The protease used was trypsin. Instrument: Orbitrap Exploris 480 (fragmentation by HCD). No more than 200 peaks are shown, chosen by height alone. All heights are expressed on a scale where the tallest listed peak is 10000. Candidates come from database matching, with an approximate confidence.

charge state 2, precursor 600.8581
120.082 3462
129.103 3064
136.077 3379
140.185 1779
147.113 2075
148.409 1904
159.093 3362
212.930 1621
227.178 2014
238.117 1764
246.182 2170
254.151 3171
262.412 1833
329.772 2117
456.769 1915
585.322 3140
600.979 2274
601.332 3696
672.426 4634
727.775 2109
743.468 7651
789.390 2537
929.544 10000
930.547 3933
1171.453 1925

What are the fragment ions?
929.544: y8, 743.468: y7, 672.426: y6, 930.547: y8 13C, 159.093: Imm-W, 254.151: b3-H2O, 129.103: y1-H2O, 246.182: y2, 147.113: y1, 456.769: y8-NH3++

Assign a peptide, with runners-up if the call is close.
ASIWAALELVK, 99%

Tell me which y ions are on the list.
y1, y2, y6, y7 and y8.

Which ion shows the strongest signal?
What appears at m/z 929.544 is y8, namely the last 8 residues (WAALELVK), charge 1+.

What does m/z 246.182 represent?
For m/z 246.182, the assignment is y2: the last 2 residues (VK), charge 1+.

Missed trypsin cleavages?
No site was missed.